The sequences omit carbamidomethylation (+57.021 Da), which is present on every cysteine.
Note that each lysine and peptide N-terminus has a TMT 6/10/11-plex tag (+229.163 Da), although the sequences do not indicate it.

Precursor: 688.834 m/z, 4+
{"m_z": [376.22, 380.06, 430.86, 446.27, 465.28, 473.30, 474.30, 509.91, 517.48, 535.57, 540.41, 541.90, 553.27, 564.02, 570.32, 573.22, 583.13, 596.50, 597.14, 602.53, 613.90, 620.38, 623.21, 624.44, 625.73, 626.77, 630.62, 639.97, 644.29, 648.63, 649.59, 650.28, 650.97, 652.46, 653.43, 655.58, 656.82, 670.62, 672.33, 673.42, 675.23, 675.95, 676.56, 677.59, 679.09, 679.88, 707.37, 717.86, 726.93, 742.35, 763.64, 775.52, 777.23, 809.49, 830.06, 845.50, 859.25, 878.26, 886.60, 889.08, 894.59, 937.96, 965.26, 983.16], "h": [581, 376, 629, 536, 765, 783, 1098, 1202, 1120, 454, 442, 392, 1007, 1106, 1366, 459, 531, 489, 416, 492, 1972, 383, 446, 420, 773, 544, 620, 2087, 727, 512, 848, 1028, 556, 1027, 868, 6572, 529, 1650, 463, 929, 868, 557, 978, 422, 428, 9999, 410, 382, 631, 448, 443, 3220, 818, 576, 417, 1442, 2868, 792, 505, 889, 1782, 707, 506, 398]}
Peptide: ESPFSTSAS(+79.97)PLLSGSQHFDVPPR
Certainty: 30%
Alternatives: ESPFSTS(+79.97)ASPLLSGSQHFDVPPR (30%); ES(+79.97)PFSTSASPLLSGSQHFDVPPR (20%); ESPFS(+79.97)TSASPLLSGSQHFDVPPR (15%)
The doubt is over which residue is modified.
Protein match: Exportin-1 (XPO1, O14980)
Position in protein: 383-405
Observed mass: 2751.307 Da
Fragment ions, taking the likeliest candidate: 775.52 = y14++ | 859.25 = y15++ | 613.90 = y11++ | 894.59 = y16++ or b16-H3PO4++ | 670.62 = y12++ | 845.50 = y16-H3PO4++ | 570.32 = y10++ | 517.48 = y14+++ | 889.08 = y17-H3PO4++ | 777.23 = b5 | 937.96 = y17++ | 726.93 = y13++ | 446.27 = b2 | 672.33 = b4-H2O

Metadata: Taxonomy: Homo sapiens. Recorded for this sample: strain: HEK293T; material: cells; extract: phosphopeptide enrichment (Fe-NTA); fraction: 1. Digest: trypsin. Instrument used: Orbitrap Fusion Lumos. Fragmentation used: CID. Fragment tolerance: 0.5 m/z.